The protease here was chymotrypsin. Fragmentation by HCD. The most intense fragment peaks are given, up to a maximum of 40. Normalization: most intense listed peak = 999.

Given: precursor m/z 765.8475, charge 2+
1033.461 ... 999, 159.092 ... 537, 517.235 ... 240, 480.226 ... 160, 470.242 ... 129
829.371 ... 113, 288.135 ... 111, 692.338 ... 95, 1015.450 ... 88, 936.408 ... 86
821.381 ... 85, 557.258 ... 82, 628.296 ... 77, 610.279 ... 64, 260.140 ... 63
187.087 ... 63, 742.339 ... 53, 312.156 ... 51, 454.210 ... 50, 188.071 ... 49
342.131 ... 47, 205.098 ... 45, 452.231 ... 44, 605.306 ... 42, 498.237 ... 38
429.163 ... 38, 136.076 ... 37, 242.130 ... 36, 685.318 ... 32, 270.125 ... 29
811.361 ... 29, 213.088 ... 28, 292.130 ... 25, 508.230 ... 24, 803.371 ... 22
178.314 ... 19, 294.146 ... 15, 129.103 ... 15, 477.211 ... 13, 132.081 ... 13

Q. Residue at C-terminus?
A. Tryptophan, W.

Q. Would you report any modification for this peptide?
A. Affirmative: cyclisation to pyroglutamate on the N-terminus.

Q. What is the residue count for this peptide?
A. Peptide length = 14 residues.

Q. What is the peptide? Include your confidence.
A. [Gln->pyro-Glu]-QVTWPDESKAGGSW, probability 99%

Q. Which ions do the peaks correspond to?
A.
205.098,y1
292.130,y2
477.211,y5
605.306,y6
692.338,y7
821.381,y8
936.408,y9
1033.461,y10
517.235,y10^2
610.279,y11^2
312.156,b3
498.237,b4
187.087,y1-H2O
803.371,y8-H2O
1015.450,y10-H2O
508.230,y10-H2O^2
294.146,b3-H2O
480.226,b4-H2O
470.242,a4
213.088,int(PD)
260.140,int(TW-CO)
270.125,int(TW-H2O)
288.135,int(TW)
342.131,int(PDE)
429.163,int(PDES)
557.258,int(PDESK)
628.296,int(PDESKA)
159.092,W immonium

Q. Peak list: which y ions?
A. y1, y2, y5, y6, y7, y8, y9, y10 and y11.

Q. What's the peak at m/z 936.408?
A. The ion at m/z 936.408 is y9, corresponding to the last 9 residues (DESKAGGSW), charge 1+.

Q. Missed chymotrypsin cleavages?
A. None present.

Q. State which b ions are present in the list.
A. b3 and b4.